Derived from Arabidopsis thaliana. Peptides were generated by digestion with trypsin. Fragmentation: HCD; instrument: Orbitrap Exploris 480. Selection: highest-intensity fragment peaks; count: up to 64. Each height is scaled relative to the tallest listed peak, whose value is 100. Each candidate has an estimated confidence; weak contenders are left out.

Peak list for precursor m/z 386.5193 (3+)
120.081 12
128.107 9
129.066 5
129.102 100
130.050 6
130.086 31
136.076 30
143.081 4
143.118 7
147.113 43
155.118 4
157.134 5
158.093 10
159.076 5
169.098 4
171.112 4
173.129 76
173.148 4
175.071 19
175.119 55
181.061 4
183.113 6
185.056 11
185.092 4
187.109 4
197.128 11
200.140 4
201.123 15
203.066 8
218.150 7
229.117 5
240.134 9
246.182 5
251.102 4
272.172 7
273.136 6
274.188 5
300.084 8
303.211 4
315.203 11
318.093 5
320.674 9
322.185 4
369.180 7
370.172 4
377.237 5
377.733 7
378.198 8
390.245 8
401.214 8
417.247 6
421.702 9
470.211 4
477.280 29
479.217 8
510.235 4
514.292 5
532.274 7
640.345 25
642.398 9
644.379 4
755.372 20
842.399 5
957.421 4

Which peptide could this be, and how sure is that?
TVDSDYSSKR
Estimated confidence: 99%
Lower-ranked matches: none in contention

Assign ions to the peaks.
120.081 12 ?
128.107 9 ?
129.066 5 ?
129.102 100 ?
130.050 6 ?
130.086 31 ?
136.076 30 imm. Y
143.081 4 ?
143.118 7 ?
147.113 43 ?
155.118 4 ?
157.134 5 ?
158.093 10 y1-NH3
159.076 5 ?
169.098 4 ?
171.112 4 ?
173.129 76 a2
173.148 4 ?
175.071 19 internal-SS
175.119 55 y1
181.061 4 ?
183.113 6 b2-H2O
185.056 11 internal-DS-H2O
185.092 4 ?
187.109 4 ?
197.128 11 ?
200.140 4 ?
201.123 15 b2
203.066 8 internal-DS
218.150 7 ?
229.117 5 ?
240.134 9 ?
246.182 5 ?
251.102 4 internal-YS
272.172 7 ?
273.136 6 ?
274.188 5 ?
300.084 8 internal-DSD-H2O
303.211 4 y2
315.203 11 ?
318.093 5 internal-DSD
320.674 9 y5++
322.185 4 ?
369.180 7 y6-H2O++
370.172 4 ?
377.237 5 ?
377.733 7 ?
378.198 8 ?
390.245 8 y3
401.214 8 ?
417.247 6 ?
421.702 9 y7++
470.211 4 y8-H2O++
477.280 29 y4
479.217 8 y8++
510.235 4 ?
514.292 5 ?
532.274 7 ?
640.345 25 y5
642.398 9 ?
644.379 4 ?
755.372 20 y6
842.399 5 y7
957.421 4 y8

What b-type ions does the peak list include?
b2.